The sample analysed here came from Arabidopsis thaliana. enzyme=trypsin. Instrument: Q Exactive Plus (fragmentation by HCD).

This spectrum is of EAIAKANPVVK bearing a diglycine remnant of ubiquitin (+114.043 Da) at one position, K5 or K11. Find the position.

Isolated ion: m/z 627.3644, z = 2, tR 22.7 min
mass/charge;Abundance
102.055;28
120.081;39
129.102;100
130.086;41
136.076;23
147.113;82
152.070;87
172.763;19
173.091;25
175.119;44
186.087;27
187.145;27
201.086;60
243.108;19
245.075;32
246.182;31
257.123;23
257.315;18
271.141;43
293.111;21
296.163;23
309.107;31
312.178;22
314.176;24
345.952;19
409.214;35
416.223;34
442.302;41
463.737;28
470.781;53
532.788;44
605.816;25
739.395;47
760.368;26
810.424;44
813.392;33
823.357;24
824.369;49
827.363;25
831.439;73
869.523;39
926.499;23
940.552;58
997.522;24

Looking at y1 at 147.113, y2 at 246.182 and y4 at 442.302, the match is with K5, not with K11. EAIAK[+114.0429]ANPVVK, with K5 as the site.

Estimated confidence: 0.99
What each peak is: [(102.055, "a1"), (129.102, "y1-H2O"), (130.086, "y1-NH3"), (147.113, "y1"), (173.091, "a2"), (201.086, "b2"), (246.182, "y2"), (296.163, "b3-H2O"), (314.176, "b3"), (442.302, "y4"), (470.781, "y8²⁺"), (869.523, "y7"), (940.552, "y8")]